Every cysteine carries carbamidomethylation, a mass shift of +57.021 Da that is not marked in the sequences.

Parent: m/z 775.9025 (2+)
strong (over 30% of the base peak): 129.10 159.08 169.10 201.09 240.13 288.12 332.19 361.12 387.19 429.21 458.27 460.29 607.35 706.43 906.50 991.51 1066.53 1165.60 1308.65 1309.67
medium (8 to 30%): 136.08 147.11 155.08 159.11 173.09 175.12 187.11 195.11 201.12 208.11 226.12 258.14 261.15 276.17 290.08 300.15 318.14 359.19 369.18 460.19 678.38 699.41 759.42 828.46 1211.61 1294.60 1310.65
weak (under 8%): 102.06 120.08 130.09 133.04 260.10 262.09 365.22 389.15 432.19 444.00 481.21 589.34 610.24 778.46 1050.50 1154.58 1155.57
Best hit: KNPGYYELQPVSR
Posterior probability: 90%
Modifications: none
Molecular formula: C70H107N19O21
Calculated monoisotopic mass: 1549.7889 Da
Error: +1.0 ppm
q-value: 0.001
Source protein: DUF4105 domain-containing protein (FUT82_14445, A0AAE6M931)
Position in protein: 116-128
Stretches of unproven order: K1-N2, L8-Q9, P10-S12
Peak assignments:
mz,ion
175.12,y1
458.27,y4
699.41,y6
828.46,y7
991.51,y8
1154.58,y9
1211.61,y10
1308.65,y11
226.12,b2-NH3
102.06,imm. E
136.08,imm. Y
1155.57,y9 isotope

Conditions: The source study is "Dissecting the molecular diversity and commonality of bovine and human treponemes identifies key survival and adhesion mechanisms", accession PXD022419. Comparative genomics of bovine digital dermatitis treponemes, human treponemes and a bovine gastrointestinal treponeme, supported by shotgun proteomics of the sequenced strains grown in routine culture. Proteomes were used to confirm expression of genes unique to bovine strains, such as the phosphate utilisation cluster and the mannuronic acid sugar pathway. Sample details: material: cell pellet. Peptides were generated by digestion with trypsin. Measurements were performed with Q Exactive as the instrument.